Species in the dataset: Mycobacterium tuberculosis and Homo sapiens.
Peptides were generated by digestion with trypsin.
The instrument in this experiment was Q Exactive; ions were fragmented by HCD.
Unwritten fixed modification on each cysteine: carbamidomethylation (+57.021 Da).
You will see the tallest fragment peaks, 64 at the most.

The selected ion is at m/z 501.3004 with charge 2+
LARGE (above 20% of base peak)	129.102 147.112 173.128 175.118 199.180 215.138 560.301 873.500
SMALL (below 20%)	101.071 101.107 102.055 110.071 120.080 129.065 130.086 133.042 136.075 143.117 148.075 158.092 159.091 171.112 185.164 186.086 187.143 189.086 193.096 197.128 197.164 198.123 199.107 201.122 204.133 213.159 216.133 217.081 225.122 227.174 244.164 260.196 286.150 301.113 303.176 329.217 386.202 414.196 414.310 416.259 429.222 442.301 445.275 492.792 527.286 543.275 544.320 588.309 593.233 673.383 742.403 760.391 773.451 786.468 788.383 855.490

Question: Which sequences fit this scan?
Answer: KSLIN(+0.98)GQIK
Est. probability: 99%
Other contenders: nothing close

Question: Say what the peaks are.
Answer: 129.102 = y1-H2O | 560.301 = y5 | 147.112 = y1 | 873.500 = y8 | 130.086 = y1-NH3 | 673.383 = y6 | 445.275 = y4 | 301.113 = N(+0.98)GQ internal | 260.196 = y2 | 101.071 = Q immonium | 786.468 = y7 | 414.196 = IN(+0.98)GQ internal | 101.107 = a1 | 216.133 = b2 | 742.403 = b7 | 198.123 = b2-H2O | 199.107 = b2-NH3 | 492.792 = parent-NH3(2+) | 855.490 = b8 | 543.275 = y5-NH3 | 329.217 = b3 | 442.301 = b4

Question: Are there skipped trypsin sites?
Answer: No cut occurred after K1, so the count is 1.

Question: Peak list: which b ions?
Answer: b2, b3, b4, b7 and b8.